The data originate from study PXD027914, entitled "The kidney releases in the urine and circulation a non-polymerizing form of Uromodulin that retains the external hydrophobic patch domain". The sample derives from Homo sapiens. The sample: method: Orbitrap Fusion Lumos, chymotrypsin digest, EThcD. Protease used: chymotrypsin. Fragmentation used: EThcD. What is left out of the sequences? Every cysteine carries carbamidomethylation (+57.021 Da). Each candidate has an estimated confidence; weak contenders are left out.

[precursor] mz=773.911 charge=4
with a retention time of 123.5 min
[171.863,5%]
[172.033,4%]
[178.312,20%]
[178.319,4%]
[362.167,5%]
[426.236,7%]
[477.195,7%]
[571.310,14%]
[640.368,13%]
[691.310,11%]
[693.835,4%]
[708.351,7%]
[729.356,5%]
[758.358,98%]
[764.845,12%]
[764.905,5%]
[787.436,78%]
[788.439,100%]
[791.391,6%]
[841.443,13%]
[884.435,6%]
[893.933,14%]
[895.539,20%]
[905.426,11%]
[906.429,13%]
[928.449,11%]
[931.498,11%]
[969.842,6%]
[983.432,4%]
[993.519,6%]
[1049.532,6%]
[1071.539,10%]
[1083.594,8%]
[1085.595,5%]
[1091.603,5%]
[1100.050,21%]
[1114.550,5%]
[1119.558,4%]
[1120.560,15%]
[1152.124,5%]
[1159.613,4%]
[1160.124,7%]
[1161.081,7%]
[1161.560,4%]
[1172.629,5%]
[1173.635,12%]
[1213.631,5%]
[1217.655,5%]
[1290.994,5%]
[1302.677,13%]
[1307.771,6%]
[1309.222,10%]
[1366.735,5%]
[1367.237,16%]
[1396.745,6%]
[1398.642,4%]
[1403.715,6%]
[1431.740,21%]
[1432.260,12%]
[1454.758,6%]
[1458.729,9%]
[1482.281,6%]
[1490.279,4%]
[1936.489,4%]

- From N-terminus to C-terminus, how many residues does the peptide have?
  Number of residues: 31.

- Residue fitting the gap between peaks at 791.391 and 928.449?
  Spacing 137.058 -> histidine (H), residue mass 137.059.

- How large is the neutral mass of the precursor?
  3091.615 Da, which is the difference m/z − 1.00728 multiplied by 4.

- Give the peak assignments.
  1100.050 = c22++ | 895.539 = z9 | 1367.237 = z28++ M+1 | 893.933 = c18++ | 571.310 = y6 | 841.443 = b25+++ | 931.498 = c28+++ | 928.449 = c8 | 1309.222 = z27++ | 1071.539 = c21++ | 1083.594 = z23++ | 477.195 = c4 | 1160.124 = y24++ | 969.842 = c29+++ | 791.391 = c7 | 1307.771 = z13 | 1396.745 = c28++ | 729.356 = c15++ | 1366.735 = z28++ | 1114.550 = c10 | 1152.124 = z24++ | 1091.603 = y23++ | 1213.631 = c24++ | 362.167 = c3 | 693.835 = c14++

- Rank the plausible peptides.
  1) NTEDKVSHVSTGGGASLELLEGKVLPGVDAL (99%)

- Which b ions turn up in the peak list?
  b25.